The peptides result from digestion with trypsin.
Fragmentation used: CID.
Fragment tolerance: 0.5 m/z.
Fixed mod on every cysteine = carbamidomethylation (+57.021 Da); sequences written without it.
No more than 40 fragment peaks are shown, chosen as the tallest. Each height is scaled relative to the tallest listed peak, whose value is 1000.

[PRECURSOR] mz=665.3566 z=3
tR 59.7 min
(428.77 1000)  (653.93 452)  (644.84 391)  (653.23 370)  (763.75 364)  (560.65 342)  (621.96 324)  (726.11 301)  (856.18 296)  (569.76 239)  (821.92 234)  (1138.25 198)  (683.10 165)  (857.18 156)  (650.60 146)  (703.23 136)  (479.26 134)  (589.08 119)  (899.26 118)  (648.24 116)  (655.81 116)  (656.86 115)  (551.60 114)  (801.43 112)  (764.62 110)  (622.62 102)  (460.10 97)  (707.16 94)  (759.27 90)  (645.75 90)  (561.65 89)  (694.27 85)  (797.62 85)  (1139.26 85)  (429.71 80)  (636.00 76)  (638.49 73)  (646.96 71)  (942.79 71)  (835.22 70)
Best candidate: SSLLLHIDGTTPVAEDIGR
Posterior probability: 0.90
Modifications: none
Monoisotopic mass: 1993.0480 Da
Bond coverage: 6 of 18
Measured neutral mass: 1993.048 Da
Residues whose order the peaks leave open: S1-L4, L5-T10, V13-A14, D16-R19
Marked peaks: 428.77 = y8^2, 460.10 = y4, 479.26 = y9^2, 560.65 = b11-H2O^2, 569.76 = b11^2 or y16^3, 589.08 = y5, 694.27 = b14-H2O^2, 703.23 = b14^2, 759.27 = y7, 797.62 = y15^2, 856.18 = y8, 857.18 = y8+i, 1138.25 = b11, 1139.26 = b11+i